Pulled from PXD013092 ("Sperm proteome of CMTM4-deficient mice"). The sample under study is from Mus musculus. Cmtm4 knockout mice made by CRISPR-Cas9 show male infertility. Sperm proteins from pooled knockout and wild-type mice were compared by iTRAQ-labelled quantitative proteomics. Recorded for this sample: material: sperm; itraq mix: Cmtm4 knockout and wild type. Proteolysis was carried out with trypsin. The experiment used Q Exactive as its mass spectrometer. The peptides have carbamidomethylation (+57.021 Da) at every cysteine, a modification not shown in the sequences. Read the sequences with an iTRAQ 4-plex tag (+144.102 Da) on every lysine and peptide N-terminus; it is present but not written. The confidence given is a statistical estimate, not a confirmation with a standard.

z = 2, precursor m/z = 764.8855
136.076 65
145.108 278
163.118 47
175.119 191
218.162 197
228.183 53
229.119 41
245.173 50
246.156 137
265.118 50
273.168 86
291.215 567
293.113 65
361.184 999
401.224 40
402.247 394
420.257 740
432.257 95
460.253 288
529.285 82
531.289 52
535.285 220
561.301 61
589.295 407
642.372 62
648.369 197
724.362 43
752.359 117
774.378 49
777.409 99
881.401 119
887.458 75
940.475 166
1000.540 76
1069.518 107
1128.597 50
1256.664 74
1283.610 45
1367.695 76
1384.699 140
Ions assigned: y1+ +K at 291.22, y2+ +E at 420.26, y3+ +D at 535.29, y4+ +L at 648.37, y5+ +E at 777.41, y6+ +Y at 940.48, y7+ +E at 1069.52, y9+ +DV at 1283.61, b1+ +T at 246.16, b2+ +D at 361.18, b3+ +V at 460.25, b4+ +E at 589.30, b5+ +Y at 752.36, b6+ +E at 881.40, y2-H2O+ at 402.25, a1+ at 218.16, a3+ at 432.26, a4+ at 561.30, a5+ at 724.36, int. VE at 229.12, int. EY-CO at 265.12, int. EY at 293.11, immonium Y at 136.08, cleaved tag at 145.11
Top hit: TDVEYELDEK - 0.99
Molecular formula: C61[13C]6H105N13[15N]2O25; Calculated mass: 1527.7548 Da; Mass error: +1.1 ppm; Intensity explained: 82%; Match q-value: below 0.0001